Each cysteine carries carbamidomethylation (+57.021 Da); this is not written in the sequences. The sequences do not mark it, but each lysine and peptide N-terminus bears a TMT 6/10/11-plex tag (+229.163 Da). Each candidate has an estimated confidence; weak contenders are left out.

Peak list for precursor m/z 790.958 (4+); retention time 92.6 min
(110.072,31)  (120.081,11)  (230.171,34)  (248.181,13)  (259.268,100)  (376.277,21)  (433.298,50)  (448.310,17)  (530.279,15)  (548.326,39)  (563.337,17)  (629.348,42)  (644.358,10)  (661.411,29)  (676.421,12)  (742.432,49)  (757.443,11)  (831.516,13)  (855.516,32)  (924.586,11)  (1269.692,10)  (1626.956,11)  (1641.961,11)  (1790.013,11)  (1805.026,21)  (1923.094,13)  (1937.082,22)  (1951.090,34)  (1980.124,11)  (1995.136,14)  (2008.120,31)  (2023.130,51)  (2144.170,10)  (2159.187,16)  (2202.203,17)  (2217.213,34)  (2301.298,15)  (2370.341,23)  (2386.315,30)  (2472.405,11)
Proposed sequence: none found
Measured neutral mass: 3159.803 Da

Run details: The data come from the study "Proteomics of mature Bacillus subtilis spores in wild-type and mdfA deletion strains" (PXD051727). The origin of the sample is Bacillus subtilis PY79. Conditions of this sample: strain: PY79; material: mature spores; extract: high pH reversed-phase peptide fraction; fraction: 5. Peptides were generated by digestion with trypsin. Note that the instrument was Orbitrap Fusion.